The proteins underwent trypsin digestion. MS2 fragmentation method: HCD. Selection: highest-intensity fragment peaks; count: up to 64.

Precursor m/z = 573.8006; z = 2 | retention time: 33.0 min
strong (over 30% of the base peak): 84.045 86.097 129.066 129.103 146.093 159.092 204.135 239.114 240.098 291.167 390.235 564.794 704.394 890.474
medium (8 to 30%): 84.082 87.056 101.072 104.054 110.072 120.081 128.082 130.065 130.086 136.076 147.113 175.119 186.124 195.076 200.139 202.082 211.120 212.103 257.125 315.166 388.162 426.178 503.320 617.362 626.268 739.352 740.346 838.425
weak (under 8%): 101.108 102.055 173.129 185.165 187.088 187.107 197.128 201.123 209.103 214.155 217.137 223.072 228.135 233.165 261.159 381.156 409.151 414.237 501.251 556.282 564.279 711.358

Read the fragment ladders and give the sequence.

Precursor m/z 573.8006, charge 2+, neutral mass 1145.587 Da.

The y ions, taken from the C-terminus, build up from water plus a proton (19.018):
y1 147.113: +128.095 = K
y2 204.135: +57.022 = G
y3 291.167: +87.032 = S
y4 390.235: +99.068 = V
y5 503.320: +113.085 = L/I
y6 617.362: +114.042 = N
y7 704.394: +87.032 = S
y8 890.474: +186.080 = W
From the last y ion to the whole peptide (MH+): 256.12 = tentatively Q + Q

Reading, N- to C-terminus: (256.12 Da)WSNLVSGK (unresolved stretches are given as masses). Each L may be isoleucine.

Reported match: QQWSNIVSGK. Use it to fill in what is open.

256.12 Da is QQ, whose residues add up to 256.117.
Its calculated mass is 1145.583 Da, and the precursor gives 1145.587.

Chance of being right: 99%
Assigned peaks: 84.045 -> immonium Q-NH3, 84.082 -> immonium K-NH3, 86.097 -> immonium L/I, 87.056 -> immonium N, 101.072 -> a1, 101.108 -> immonium K, 129.103 -> y1-H2O, 130.086 -> y1-NH3, 147.113 -> y1, 159.092 -> immonium W, 186.124 -> y2-H2O, 187.107 -> y2-NH3, 200.139 -> NI-CO internal, 202.082 -> SN internal, 204.135 -> y2, 228.135 -> NI internal, 239.114 -> b2-H2O, 240.098 -> b2-NH3, 257.125 -> b2, 291.167 -> y3, 315.166 -> SNI internal, 388.162 -> WSN internal, 390.235 -> y4, 414.237 -> SNIV internal, 426.178 -> b3-NH3, 501.251 -> y9-NH3 2+, 503.320 -> y5, 564.794 -> prec-H2O 2+, 617.362 -> y6, 626.268 -> b5-H2O, 704.394 -> y7, 739.352 -> b6-H2O, 838.425 -> b7-H2O, 890.474 -> y8